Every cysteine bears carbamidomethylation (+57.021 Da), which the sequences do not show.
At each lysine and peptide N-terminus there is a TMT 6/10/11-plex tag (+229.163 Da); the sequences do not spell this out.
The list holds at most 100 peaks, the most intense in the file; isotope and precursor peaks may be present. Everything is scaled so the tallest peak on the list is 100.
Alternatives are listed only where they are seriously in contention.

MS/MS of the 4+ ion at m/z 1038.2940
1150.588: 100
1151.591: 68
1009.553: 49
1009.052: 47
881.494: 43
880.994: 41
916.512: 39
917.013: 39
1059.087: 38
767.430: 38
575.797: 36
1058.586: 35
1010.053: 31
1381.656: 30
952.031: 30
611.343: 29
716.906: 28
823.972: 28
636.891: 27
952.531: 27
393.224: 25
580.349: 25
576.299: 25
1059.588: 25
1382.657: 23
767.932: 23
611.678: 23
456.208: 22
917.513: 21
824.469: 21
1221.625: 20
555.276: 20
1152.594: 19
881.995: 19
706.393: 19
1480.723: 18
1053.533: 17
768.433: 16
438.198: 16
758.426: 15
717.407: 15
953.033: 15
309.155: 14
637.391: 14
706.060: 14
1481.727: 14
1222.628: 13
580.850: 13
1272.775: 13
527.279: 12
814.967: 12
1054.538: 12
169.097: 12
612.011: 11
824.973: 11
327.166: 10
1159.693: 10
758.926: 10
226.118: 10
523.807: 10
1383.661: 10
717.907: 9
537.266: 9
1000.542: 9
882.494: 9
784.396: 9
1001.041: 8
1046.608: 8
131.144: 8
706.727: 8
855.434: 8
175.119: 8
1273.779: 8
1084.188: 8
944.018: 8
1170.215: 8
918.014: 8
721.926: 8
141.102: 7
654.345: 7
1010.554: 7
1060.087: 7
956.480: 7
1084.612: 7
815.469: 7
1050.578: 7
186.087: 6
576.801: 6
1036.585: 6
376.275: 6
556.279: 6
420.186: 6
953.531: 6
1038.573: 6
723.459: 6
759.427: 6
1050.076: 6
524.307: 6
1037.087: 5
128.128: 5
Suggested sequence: KCLGELICTLNAANVPAGTEVVCAPPTAYIDFAR
Posterior probability: 0.99
PTMs: only the fixed ones | Calculated mass: 4149.1467 Da | Precursor mass error: +0.1 ppm | Matched intensity: 87% | Bonds covered: 21 of 33 | Protein's organism: Mus musculus | Measured neutral mass: 4149.147 Da
Marked peaks: tag reporter (128.128), tag reporter (131.144), int(PA-CO) (141.102), int(PA) (169.097), y1 (175.119), int(NA) (186.087), int(PAG) (226.118), int(PAGT) (327.166), y3 (393.224), int(PAGTE) (456.208), b5 2+ (523.807), b5 2+ isotope (524.307), int(PAGTEV) (555.276), int(PAGTEV) isotope (556.279), y10 2+ (575.797), y10 2+ isotope (576.299), y10 2+ 2nd isotope (576.801), b6 2+ (580.349), b6 2+ isotope (580.850), b7 2+ (636.891), b7 2+ isotope (637.391), b8 2+ (716.906), b8 2+ isotope (717.407), b8 2+ 2nd isotope (717.907), b9-H2O 2+ (758.426), b9-H2O 2+ isotope (758.926), b9-H2O 2+ 2nd isotope (759.427), b9 2+ (767.430), b9 2+ isotope (767.932), b9 2+ 2nd isotope (768.433), y6 (784.396), b10-H2O 2+ (814.967), b10-H2O 2+ isotope (815.469), b10 2+ (823.972), b10 2+ isotope (824.469), b10 2+ 2nd isotope (824.973), y7 (855.434), b11 2+ (880.994), b11 2+ isotope (881.494), b11 2+ 2nd isotope (881.995), b11 2+ 3rd isotope (882.494), b12 2+ (916.512), b12 2+ isotope (917.013), b12 2+ 2nd isotope (917.513), b12 2+ 3rd isotope (918.014), b13 2+ (952.031), b13 2+ isotope (952.531), b13 2+ 2nd isotope (953.033), b13 2+ 3rd isotope (953.531), y8 (956.480), b14-NH3 2+ (1000.542), b14-NH3 2+ isotope (1001.041), b14 2+ (1009.052), b14 2+ isotope (1009.553), b14 2+ 2nd isotope (1010.053), b14 2+ 3rd isotope (1010.554), b5 (1046.608), b15-NH3 2+ (1050.076), b15-NH3 2+ isotope (1050.578), y9 (1053.533), y9 isotope (1054.538), b15 2+ (1058.586), b15 2+ isotope (1059.087), b15 2+ 2nd isotope (1059.588), b15 2+ 3rd isotope (1060.087), y10 (1150.588), y10 isotope (1151.591), y10 2nd isotope (1152.594), b6 (1159.693), y11 (1221.625), y11 isotope (1222.628), b7 (1272.775), b7 isotope (1273.779), y12 (1381.656), y12 isotope (1382.657), y12 2nd isotope (1383.661), y13 (1480.723), y13 isotope (1481.727)

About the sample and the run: Biological source: Mus musculus. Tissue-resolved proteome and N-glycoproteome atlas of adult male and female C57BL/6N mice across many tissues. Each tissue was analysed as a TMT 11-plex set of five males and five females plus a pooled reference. Experimental condition: strain: C57BL/6N; sex: male and female mixed in TMT set. The digest was prepared with trypsin. Instrument: Orbitrap Exploris 240 (fragmentation by HCD).